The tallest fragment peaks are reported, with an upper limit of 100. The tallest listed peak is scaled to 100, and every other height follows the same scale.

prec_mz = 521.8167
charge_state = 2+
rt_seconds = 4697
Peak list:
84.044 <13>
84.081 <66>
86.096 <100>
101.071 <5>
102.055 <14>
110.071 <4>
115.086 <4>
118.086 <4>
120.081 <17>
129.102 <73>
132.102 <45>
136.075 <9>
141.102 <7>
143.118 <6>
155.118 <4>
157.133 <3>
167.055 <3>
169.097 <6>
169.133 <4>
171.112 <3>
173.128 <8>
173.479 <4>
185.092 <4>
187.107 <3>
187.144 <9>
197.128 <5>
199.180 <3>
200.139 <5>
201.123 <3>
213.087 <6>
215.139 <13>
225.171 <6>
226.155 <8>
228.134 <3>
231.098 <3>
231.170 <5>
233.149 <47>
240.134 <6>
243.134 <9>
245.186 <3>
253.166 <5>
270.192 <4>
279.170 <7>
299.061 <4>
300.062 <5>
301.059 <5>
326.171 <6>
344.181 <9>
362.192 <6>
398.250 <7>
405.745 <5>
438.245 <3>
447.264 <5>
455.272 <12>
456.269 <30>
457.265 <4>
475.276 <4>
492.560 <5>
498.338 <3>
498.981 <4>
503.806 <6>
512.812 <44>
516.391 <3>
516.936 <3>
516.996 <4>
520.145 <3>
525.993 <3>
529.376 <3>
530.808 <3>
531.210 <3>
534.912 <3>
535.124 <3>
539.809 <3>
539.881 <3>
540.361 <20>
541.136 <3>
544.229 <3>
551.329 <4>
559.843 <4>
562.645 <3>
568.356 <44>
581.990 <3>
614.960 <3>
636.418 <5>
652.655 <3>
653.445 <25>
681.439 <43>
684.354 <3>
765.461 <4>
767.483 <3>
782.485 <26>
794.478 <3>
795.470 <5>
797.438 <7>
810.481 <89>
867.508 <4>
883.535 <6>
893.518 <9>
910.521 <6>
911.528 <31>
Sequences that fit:
#1 RLQGLLETL: 0.99
Modified residues: none
Formula: C46H83N13O14
Share of listed intensity explained: 62%
Backbone bonds with an ion: 7 of 8
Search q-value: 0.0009
Peak annotations: 132.102 -> y1 +L, 233.149 -> y2 +T, 362.192 -> y3 +E, 475.276 -> y4 +L, 270.192 -> b2 +RL, 398.250 -> b3 +Q, 455.272 -> b4 +G, 568.356 -> b5 +L, 681.439 -> b6 +L, 810.481 -> b7 +E, 405.745 -> b7²⁺, 911.528 -> b8 +T, 456.269 -> b8²⁺, 215.139 -> y2-H2O, 344.181 -> y3-H2O, 457.265 -> y4-H2O, 253.166 -> b2-NH3, 438.245 -> b4-NH3, 551.329 -> b5-NH3, 893.518 -> b8-H2O, 447.264 -> b8-H2O²⁺, 540.361 -> a5, 653.445 -> a6, 782.485 -> a7, 883.535 -> a8, 512.812 -> prec-H2O²⁺, 143.118 -> int. GL-CO, 171.112 -> int. GL, 213.087 -> int. ET-H2O, 231.098 -> int. ET, 243.134 -> int. LE, 84.044 -> Imm-E-H2O, 86.096 -> Imm-L/I, 101.071 -> Imm-Q, 102.055 -> Imm-E

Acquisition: The sample analysed here came from Homo sapiens. Sample details: run type: fraction series; strain: SK-N-MC expressing HLA-A*02:01; material: cells; health: Ewing sarcoma; treatment: interferon gamma; dose: 100 IU/mL; time: 24 h; extract: HLA class I peptides (bb7.2 immunoprecipitation); fraction: 10. The workflow contained no protease digestion step. The mass spectrometer used was Orbitrap Fusion, with HCD as the fragmentation method.